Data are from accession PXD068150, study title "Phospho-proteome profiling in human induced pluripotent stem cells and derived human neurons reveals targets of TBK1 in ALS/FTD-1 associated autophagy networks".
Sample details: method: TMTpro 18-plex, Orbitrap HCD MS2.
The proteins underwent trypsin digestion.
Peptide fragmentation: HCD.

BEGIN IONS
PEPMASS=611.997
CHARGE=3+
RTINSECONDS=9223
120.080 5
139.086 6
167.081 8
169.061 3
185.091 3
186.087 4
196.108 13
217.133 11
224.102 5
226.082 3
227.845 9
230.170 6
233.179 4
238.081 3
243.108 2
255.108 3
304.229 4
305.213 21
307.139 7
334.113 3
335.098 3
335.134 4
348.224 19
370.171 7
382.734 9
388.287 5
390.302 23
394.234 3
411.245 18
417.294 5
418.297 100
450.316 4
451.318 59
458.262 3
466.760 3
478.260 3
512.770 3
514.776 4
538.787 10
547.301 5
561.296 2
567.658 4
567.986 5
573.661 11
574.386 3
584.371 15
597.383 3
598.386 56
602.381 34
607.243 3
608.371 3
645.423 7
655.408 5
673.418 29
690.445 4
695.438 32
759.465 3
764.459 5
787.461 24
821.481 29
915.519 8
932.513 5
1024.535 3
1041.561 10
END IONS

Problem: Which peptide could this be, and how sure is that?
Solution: (tmtpro)-LPSANQGS(ph)PFK(tmtpro) (near certain, 99%)

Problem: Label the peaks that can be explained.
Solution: 120.080: immonium F, 167.081: PS-H2O internal, 185.091: PS internal, 186.087: AN internal, 243.108: NQ internal, 305.213: intact tag, 348.224: y3²⁺, 370.171: PSAN internal, 382.734: y4-H3PO4²⁺, 390.302: a1, 411.245: y5-H3PO4²⁺, 418.297: b1, 451.318: y1, 574.386: a3, 584.371: b3-H2O, 598.386: y2, 602.381: b3, 645.423: a4, 655.408: b4-H2O, 673.418: b4, 695.438: y3, 759.465: a5, 764.459: y4-H3PO4, 787.461: b5, 821.481: y5-H3PO4, 915.519: b6, 1041.561: b8-H3PO4

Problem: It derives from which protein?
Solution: N-acetyltransferase ESCO2 (ESCO2, Q56NI9), residues 68 to 78.